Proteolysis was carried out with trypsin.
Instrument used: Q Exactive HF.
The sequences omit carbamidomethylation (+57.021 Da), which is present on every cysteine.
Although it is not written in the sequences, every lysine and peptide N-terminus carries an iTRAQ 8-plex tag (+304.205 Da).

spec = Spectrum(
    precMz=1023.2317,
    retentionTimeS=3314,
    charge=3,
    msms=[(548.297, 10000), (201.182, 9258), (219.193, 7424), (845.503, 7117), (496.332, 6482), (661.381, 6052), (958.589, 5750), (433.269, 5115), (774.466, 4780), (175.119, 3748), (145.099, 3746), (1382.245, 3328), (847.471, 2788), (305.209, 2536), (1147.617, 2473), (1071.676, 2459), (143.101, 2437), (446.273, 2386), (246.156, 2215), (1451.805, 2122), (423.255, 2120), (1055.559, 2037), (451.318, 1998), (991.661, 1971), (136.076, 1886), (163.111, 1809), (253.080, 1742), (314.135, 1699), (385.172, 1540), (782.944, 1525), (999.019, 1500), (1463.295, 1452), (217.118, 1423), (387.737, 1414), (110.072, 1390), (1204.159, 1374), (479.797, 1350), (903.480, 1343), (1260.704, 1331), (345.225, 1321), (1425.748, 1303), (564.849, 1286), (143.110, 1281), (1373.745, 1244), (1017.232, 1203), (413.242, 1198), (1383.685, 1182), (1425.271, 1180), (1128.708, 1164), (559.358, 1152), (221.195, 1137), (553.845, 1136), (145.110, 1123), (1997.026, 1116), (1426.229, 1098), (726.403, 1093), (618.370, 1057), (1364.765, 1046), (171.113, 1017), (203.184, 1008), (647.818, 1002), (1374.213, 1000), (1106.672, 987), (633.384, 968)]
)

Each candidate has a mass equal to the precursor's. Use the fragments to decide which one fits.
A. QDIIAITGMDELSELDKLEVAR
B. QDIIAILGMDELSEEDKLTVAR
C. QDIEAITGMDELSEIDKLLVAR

Answer: B
Ion matches (b and y): 13 for A, 29 for B and 9 for C.

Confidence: 99%
Labelled peaks: {"171.113": "int(LG)", "175.119": "y1+", "246.156": "y2+", "345.225": "y3+", "413.242": "int(DIIA)", "433.269": "b1+", "446.273": "y4+", "496.332": "y6++", "548.297": "b2+", "553.845": "y7++", "559.358": "y5+", "618.370": "y8++", "633.384": "a3+", "661.381": "b3+", "726.403": "y10++", "774.466": "b4+", "782.944": "y11++", "845.503": "b5+", "847.471": "y12++", "958.589": "b6+", "991.661": "y6+", "999.019": "y15++", "1017.232": "p-H2O+++", "1055.559": "y16++", "1071.676": "b7+", "1106.672": "y7+", "1128.708": "b8+", "1147.617": "y18++", "1204.159": "y19++", "1260.704": "y20++", "1364.765": "y9+", "1451.805": "y10+", "1997.026": "y15+"}